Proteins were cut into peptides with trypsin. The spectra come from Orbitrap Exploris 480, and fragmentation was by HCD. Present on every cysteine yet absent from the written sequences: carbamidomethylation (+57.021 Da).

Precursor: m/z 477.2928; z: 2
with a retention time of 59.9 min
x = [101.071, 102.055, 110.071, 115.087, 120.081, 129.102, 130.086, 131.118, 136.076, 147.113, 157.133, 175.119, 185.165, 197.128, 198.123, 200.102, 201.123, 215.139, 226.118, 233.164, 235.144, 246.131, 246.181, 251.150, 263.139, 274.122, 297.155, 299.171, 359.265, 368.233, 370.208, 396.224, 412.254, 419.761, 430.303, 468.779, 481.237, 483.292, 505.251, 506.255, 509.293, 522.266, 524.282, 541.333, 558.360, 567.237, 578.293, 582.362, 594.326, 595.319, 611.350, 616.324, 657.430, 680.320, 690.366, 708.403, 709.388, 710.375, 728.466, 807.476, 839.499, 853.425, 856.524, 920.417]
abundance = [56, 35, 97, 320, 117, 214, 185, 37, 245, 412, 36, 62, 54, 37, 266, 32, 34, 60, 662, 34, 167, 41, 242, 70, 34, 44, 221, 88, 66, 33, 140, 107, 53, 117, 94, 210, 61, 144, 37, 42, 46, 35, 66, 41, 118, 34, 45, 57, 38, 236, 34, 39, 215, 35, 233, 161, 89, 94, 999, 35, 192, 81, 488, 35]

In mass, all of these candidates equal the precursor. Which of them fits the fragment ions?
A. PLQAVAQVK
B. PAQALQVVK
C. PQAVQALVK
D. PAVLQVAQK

Best fit: C
Matched b and y fragment ions: 5 for A, 7 for B, 15 for C and 3 for D.

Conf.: 99%
Ions assigned: 101.07: imm. Q, 129.10: y1-H2O, 130.09: y1-NH3, 147.11: y1, 198.12: a2, 200.10: QA internal, 226.12: b2, 246.18: y2, 297.16: b3, 299.17: QAV internal, 359.27: y3, 370.21: AVQA internal, 396.22: b4, 412.25: VQAL internal, 430.30: y4, 468.78: precursor-NH3++, 524.28: b5, 541.33: y5-NH3, 558.36: y5, 578.29: b6-NH3, 595.32: b6, 657.43: y6, 708.40: b7, 728.47: y7, 807.48: b8, 839.50: y8-NH3, 856.52: y8